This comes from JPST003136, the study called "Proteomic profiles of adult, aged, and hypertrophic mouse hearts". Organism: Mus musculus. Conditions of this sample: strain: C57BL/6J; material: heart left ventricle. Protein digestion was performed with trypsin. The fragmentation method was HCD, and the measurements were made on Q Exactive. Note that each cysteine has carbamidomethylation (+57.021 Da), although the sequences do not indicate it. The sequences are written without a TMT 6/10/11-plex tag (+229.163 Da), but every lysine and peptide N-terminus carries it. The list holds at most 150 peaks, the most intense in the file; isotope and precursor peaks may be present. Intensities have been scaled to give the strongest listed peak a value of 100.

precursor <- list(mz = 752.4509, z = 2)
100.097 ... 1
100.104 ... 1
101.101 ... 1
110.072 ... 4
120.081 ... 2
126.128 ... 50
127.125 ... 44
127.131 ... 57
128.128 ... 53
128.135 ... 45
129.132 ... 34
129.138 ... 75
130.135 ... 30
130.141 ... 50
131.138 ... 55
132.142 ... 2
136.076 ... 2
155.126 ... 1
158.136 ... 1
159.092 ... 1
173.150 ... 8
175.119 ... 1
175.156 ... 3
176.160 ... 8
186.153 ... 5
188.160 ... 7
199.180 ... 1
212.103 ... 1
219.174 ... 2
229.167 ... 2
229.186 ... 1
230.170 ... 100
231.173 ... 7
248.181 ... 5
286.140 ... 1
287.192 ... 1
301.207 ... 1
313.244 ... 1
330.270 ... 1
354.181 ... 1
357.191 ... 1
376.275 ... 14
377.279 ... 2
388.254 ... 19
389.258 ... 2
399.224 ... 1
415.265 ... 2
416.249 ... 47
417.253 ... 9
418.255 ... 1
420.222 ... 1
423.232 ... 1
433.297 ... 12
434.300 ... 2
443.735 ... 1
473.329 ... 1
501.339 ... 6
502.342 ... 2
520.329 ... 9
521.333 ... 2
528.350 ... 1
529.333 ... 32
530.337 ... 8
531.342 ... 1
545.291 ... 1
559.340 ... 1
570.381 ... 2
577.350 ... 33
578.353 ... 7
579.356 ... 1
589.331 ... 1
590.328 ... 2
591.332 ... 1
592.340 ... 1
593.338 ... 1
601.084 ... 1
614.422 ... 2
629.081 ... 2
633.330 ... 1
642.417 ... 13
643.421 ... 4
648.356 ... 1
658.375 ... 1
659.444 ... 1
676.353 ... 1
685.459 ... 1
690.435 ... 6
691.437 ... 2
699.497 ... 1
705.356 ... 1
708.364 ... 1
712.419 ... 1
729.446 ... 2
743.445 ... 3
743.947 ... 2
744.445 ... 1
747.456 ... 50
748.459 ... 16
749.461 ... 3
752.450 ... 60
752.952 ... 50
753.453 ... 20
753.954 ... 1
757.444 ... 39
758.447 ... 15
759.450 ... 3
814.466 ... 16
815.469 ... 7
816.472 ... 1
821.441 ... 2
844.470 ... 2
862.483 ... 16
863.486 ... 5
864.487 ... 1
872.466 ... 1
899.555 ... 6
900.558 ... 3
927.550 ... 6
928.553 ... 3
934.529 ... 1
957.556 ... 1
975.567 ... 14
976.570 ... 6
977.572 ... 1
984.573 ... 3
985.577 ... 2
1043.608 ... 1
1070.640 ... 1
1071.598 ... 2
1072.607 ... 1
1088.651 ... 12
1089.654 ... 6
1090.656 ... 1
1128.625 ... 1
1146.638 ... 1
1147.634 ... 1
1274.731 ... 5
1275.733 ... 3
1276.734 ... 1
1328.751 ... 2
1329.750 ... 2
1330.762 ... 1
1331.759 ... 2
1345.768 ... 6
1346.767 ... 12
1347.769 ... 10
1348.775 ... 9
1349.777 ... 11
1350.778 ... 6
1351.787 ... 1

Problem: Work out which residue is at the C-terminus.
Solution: Lysine, written K.

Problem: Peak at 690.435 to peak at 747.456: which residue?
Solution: They sit 57.021 apart, and that matches glycine (G) (residue mass 57.021).

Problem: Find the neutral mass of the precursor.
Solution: 1502.887 Da, which is the difference m/z − 1.00728 multiplied by 2.

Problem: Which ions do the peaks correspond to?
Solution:
  376.275 y1
  433.297 y2
  520.329 y3
  577.350 y4
  690.435 y5
  747.456 y6
  862.483 y7
  975.567 y8
  1088.651 y9
  416.249 b1
  529.333 b2
  642.417 b3
  757.444 b4
  814.466 b5
  927.550 b6
  984.573 b7
  1071.598 b8
  1128.625 b9
  559.340 y4-18
  729.446 y6-18
  844.470 y7-18
  423.232 y7-17^2+
  957.556 y8-18
  1070.640 y9-18
  388.254 a1
  501.339 a2
  614.422 a3
  899.555 a6
  1043.608 a8
  743.445 parent-18^2+
  752.450 parent^2+
  286.140 int LDG
  399.224 int LLDG
  159.092 imm. W
  230.170 whole tag
  126.128 tag reporter
  127.125 tag reporter
  127.131 tag reporter
  128.128 tag reporter
  128.135 tag reporter
  129.132 tag reporter
  129.138 tag reporter
  130.135 tag reporter
  130.141 tag reporter
  131.138 tag reporter
  132.142 tag reporter M+1
  231.173 whole tag M+1
  377.279 y1 M+1
  389.258 a1 M+1
  417.253 b1 M+1
  418.255 b1 M+2
  434.300 y2 M+1
  502.342 a2 M+1
  521.333 y3 M+1
  530.337 b2 M+1
  531.342 b2 M+2
  578.353 y4 M+1
  579.356 y4 M+2
  643.421 b3 M+1
  691.437 y5 M+1
  743.947 parent-18^2+ M+1
  744.445 parent-18^2+ M+2
  748.459 y6 M+1
  749.461 y6 M+2
  752.952 parent^2+ M+1
  753.453 parent^2+ M+2
  753.954 parent^2+ M+3
  758.447 b4 M+1
  759.450 b4 M+2
  815.469 b5 M+1
  816.472 b5 M+2
  863.486 y7 M+1
  864.487 y7 M+2
  900.558 a6 M+1
  928.553 b6 M+1
  976.570 y8 M+1
  977.572 y8 M+2
  985.577 b7 M+1
  1072.607 b8 M+1
  1089.654 y9 M+1
  1090.656 y9 M+2

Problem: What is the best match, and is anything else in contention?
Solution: WLLDGIGSGK
Certainty: almost certain

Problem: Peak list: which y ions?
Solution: y1, y2, y3, y4, y5, y6, y7, y8 and y9.

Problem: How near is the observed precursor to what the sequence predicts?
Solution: Calculated m/z 752.4504 implies an error of +0.7 ppm.